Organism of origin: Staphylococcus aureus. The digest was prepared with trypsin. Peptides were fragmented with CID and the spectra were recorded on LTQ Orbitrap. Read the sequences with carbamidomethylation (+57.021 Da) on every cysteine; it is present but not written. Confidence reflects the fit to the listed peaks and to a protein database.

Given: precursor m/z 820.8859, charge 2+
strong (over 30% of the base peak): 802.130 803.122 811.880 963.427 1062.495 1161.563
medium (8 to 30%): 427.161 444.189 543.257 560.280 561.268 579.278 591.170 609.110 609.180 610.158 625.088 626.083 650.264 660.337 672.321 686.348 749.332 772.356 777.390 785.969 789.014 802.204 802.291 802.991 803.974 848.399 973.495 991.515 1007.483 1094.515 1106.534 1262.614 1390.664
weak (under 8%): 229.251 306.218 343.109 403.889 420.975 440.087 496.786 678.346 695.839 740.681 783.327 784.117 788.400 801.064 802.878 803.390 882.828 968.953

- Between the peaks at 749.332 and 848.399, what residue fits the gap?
  The observed gap, 99.067, agrees with the residue mass of valine (V), 99.068.

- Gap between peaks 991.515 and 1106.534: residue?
  That is a gap of 115.019, so it matches aspartate (D) (residue mass 115.027).

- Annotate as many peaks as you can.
  b6-H2O at 561.268, b6 at 579.278, y6 at 650.264, b7-H2O at 660.337, b7 at 678.346, y14++ at 695.839, y7 at 749.332, precursor-H2O++ at 811.880, y8 at 848.399, y9 at 963.427, b10-H2O at 973.495, b10 at 991.515, y10 at 1062.495, b11 at 1106.534, y11 at 1161.563, y12 at 1262.614, y14 at 1390.664

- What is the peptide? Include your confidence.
  1. SYGATVVDVVDDTDGK - near certain

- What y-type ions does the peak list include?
  y6, y7, y8, y9, y10, y11, y12 and y14.